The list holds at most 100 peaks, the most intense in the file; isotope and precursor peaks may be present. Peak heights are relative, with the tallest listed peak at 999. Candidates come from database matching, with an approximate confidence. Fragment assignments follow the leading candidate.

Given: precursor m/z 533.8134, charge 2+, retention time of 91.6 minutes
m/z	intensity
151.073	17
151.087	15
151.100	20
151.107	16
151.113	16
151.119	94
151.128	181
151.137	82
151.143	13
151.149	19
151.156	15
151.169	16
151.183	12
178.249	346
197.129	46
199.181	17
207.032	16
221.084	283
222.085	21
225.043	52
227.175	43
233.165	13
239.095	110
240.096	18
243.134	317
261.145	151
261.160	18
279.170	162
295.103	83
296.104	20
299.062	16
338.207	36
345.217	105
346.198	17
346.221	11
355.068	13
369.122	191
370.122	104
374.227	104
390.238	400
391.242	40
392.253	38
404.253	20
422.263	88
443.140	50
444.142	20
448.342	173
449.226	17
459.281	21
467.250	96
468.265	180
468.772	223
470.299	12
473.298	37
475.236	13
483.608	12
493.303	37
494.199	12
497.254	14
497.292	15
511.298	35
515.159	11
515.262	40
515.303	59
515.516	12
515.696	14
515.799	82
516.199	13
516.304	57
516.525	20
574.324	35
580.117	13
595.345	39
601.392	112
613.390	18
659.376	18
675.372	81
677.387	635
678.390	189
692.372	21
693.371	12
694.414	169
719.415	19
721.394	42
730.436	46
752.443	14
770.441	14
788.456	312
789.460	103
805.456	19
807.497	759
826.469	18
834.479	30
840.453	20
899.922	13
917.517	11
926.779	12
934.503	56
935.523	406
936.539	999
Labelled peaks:
m/z 279.170: y2
m/z 392.253: y3
m/z 493.303: y4
m/z 677.387: y6
m/z 840.453: y7
m/z 227.175: b2
m/z 390.238: b3
m/z 574.324: b5
m/z 675.372: b6
m/z 788.456: b7
m/z 935.523: b8
m/z 261.160: y2-H2O
m/z 659.376: y6-H2O
m/z 770.441: b7-H2O
m/z 917.517: b8-H2O
m/z 199.181: a2
m/z 391.242: b3 13C
m/z 678.390: y6 13C
m/z 789.460: b7 13C
Candidates, best first:
* ILYPSTLFL (prob. 99%)
Monoisotopic mass: 1065.6110 Da
Precursor mass error: +1.1 ppm
Share of listed intensity explained: 29%
Cleavages seen: 6 of 8
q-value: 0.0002
From protein: Serine/threonine-protein phosphatase 2B catalytic subunit beta isoform (PPP3CB, P16298)
Protein positions: 147-155
Stretches of unproven order: P4-S5

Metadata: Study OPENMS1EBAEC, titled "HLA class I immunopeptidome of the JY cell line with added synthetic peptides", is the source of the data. organism=Homo sapiens. No protease step here; the peptides were measured undigested. Acquired with CID fragmentation.